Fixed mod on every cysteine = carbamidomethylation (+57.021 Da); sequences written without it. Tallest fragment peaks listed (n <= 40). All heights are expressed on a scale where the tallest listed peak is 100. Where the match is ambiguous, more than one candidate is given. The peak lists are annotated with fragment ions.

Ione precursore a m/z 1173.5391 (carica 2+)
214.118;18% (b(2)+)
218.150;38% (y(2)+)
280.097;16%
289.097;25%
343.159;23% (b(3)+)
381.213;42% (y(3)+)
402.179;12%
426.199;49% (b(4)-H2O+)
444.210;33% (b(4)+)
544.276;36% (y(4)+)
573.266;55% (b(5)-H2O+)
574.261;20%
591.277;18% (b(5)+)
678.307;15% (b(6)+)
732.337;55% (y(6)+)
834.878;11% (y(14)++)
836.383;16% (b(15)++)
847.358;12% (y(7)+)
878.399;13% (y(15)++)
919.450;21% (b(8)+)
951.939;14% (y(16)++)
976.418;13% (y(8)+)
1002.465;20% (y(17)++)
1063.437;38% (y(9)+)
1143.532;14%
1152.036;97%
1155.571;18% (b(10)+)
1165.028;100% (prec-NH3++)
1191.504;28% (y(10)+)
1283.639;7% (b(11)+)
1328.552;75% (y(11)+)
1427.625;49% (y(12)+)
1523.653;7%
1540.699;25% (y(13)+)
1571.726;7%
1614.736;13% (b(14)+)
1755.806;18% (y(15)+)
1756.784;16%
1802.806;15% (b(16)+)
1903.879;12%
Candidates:
#1 (carb)-GLETFSQIVHQSEDGMYYAK (confidence 0.75)
Precursor neutral mass: 2345.064 Da

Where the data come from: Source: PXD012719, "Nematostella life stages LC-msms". The sample derives from Nematostella vectensis. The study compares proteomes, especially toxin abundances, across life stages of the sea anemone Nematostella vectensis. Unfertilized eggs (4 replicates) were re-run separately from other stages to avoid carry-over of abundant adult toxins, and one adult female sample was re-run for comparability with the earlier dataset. Cleaved with trypsin. Run on Q Exactive, fragmented with HCD.